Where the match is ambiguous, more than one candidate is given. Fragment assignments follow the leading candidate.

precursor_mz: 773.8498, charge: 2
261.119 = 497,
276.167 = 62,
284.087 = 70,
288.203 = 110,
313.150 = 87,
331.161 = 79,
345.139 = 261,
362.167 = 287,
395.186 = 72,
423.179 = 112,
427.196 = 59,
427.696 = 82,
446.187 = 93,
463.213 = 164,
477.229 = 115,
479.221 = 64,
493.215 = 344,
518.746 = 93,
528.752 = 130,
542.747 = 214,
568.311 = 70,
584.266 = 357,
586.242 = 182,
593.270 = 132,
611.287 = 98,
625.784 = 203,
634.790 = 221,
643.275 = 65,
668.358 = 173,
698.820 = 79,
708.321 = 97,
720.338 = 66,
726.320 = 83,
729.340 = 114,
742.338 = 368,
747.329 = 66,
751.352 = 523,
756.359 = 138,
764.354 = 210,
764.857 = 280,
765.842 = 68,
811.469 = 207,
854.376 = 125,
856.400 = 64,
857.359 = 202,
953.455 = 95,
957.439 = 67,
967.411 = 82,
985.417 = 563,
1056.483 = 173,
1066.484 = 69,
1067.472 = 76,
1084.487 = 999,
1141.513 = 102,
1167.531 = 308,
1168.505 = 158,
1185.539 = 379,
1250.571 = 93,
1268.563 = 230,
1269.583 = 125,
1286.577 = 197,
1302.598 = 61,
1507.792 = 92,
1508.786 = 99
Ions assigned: 261.119 [y2], 362.167 [y3], 463.213 [y4], 708.321 [y13++], 423.179 [b4], 586.242 [b5], 742.338 [b7], 857.359 [b8], 985.417 [b9], 493.215 [b9++], 1084.487 [b10], 542.747 [b10++], 1185.539 [b11], 593.270 [b11++], 1286.577 [b12], 345.139 [y3-NH3], 446.187 [y4-NH3], 967.411 [b9-H2O], 1066.484 [b10-H2O], 1167.531 [b11-H2O], 1168.505 [b11-NH3], 584.266 [b11-H2O++], 1268.563 [b12-H2O], 634.790 [b12-H2O++], 698.820 [b13-H2O++], 395.186 [a4], 313.150 [int(TTQ-H2O)], 331.161 [int(TTQ)]
Likeliest peptide: MPGHYGVDQVTTQN 0.99
Modifications: none
Intensity explained: 61%
Bonds covered: 9 of 13
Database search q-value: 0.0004
Protein: Large ribosomal subunit protein uL3 (rplC, Q1D706)
Protein positions: 164-177
Species: Myxococcus xanthus
Cleavage: one end was not made by the enzyme
Order not shown by the fragments: P2-H4, G6-V7, Q13-N14

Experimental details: The sample was prepared from Myxococcus xanthus. Cells with biotin 100 µM and cephalexin 35 µg/ml for 4 h; RIPA lysis, streptavidin bead enrichment, on-bead trypsin digest, C18 desalting; nanoLC C18 40 min gradient, Orbitrap Exploris 480, data-dependent acquisition. Sample details: material: cells; treatment: biotin 100 µM and cephalexin 35 µg/ml; time: 4 h; medium: 1% CTT liquid medium; extract: streptavidin enrichment of biotinylated proteins, on-bead tryptic digest. Proteolysis: trypsin. The instrument in this experiment was Orbitrap Exploris 480; ions were fragmented by HCD.